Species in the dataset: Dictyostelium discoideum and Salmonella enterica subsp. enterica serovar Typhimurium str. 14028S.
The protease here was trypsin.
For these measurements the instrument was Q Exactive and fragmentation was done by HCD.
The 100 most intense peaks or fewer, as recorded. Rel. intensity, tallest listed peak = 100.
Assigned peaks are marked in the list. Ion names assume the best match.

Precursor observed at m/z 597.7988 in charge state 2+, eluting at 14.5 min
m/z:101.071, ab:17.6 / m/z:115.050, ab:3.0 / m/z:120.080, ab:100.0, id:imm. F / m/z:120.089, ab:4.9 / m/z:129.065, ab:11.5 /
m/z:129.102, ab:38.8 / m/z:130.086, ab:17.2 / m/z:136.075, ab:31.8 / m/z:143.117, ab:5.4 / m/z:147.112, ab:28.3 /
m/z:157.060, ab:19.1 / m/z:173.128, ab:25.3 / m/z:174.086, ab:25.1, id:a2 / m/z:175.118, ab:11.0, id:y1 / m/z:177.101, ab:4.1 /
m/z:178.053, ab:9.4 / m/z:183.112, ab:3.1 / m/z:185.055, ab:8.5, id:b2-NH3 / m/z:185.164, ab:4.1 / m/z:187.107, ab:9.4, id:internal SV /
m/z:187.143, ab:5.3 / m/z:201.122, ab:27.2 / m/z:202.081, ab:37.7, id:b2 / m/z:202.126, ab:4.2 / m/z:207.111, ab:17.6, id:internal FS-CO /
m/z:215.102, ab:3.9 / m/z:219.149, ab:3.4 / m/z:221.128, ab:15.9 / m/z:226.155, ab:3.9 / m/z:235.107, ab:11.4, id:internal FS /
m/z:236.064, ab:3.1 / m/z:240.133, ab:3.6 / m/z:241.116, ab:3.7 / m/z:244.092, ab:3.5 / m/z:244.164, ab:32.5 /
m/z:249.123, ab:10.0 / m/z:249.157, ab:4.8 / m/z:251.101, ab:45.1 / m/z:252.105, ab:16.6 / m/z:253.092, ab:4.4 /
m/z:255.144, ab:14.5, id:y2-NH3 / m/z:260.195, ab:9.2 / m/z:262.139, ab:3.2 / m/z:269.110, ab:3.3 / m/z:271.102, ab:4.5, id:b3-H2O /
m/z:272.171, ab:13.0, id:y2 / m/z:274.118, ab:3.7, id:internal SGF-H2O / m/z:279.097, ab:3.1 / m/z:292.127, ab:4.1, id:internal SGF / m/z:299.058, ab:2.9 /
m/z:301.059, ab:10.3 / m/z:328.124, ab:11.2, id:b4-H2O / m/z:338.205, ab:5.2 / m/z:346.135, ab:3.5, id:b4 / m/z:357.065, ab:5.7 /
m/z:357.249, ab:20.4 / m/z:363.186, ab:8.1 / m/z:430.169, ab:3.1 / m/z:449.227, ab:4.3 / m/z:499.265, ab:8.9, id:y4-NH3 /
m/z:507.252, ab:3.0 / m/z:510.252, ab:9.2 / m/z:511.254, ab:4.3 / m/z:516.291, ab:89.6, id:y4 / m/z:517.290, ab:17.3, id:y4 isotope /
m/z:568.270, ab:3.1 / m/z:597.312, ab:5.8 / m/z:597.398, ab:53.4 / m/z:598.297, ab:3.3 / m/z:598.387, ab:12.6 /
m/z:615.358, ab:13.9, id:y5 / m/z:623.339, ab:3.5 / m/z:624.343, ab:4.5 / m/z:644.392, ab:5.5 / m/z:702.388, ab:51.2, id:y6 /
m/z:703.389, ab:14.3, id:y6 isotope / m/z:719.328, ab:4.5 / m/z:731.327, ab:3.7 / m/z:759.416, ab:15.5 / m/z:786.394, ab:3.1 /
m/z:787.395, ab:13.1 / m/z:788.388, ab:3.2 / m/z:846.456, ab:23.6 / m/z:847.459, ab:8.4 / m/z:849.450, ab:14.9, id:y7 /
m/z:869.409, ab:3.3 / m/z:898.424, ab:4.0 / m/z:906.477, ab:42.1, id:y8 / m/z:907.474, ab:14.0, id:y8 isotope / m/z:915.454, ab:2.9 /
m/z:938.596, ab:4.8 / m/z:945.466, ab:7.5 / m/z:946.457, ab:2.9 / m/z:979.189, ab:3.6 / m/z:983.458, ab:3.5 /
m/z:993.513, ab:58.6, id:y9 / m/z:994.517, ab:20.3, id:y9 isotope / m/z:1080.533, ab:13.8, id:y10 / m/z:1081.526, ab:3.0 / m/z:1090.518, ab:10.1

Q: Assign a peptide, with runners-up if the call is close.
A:
- NSSGFSVPFPR, probability 0.99

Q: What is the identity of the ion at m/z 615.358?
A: That's y5 at m/z 615.358, in other words the last 5 residues (VPFPR), charge 1+.

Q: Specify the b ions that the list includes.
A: b2 and b4.